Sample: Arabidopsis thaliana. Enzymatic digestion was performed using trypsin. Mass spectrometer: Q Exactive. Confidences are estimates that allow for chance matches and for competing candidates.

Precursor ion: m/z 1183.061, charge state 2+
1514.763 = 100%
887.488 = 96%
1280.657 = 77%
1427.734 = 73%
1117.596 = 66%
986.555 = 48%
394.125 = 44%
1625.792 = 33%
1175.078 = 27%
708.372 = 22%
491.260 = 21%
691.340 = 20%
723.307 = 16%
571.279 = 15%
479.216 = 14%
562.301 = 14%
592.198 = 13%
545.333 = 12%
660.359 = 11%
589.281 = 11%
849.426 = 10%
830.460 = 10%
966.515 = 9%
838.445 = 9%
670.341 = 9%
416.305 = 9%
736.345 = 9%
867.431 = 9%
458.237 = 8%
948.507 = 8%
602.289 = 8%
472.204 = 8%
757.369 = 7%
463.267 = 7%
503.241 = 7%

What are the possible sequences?
YDDLSEQSFYMVGGIDEVVAK
Certainty: fairly confident

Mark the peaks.
b(3) at 394.125, y(5) at 545.333, y(6) at 660.359, y(8) at 830.460, y(9) at 887.488, y(10) at 986.555, y(11) at 1117.596, y(12) at 1280.657, y(13) at 1427.734, y(14) at 1514.763, y(15)-NH3 at 1625.792